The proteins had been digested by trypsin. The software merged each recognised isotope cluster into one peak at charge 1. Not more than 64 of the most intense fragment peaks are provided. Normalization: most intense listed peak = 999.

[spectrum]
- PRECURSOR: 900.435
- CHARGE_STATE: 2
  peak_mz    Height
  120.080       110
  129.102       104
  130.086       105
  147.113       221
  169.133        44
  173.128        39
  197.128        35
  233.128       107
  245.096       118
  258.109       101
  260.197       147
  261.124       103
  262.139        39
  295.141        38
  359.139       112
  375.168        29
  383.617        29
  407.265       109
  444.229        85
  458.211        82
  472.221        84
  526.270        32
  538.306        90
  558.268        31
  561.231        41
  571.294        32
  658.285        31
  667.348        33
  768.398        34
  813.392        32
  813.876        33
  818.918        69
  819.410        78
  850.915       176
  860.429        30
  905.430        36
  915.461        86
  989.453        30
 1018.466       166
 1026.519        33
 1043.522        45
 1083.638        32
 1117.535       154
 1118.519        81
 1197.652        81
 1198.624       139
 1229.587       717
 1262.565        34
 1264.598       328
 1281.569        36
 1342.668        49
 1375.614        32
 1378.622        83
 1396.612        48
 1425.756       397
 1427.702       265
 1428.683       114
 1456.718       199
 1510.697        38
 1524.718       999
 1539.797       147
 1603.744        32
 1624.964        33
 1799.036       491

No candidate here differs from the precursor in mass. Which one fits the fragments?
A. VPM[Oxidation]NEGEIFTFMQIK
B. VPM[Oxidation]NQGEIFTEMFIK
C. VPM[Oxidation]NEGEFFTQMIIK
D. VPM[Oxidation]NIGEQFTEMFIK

Pick D, VPM[Oxidation]NIGEQFTEMFIK.

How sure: 0.99
Matched peaks: immonium F (120.080), y1-18 (129.102), y1-17 (130.086), y1 (147.113), a2 (169.133), b2 (197.128), y2 (260.197), int PM[Oxidation]N (359.139), int M[Oxidation]NI (375.168), y3 (407.265), b4 (458.211), int PM[Oxidation]NI (472.221), y4 (538.306), b5 (571.294), int PM[Oxidation]NIGE (658.285), y5 (667.348), y6 (768.398), y14^2+ (850.915), y7 (915.461), y8 (1043.522), y10 (1229.587), b11 (1262.565), y11 (1342.668), b12-18 (1375.614), y12 (1456.718), y13 (1603.744)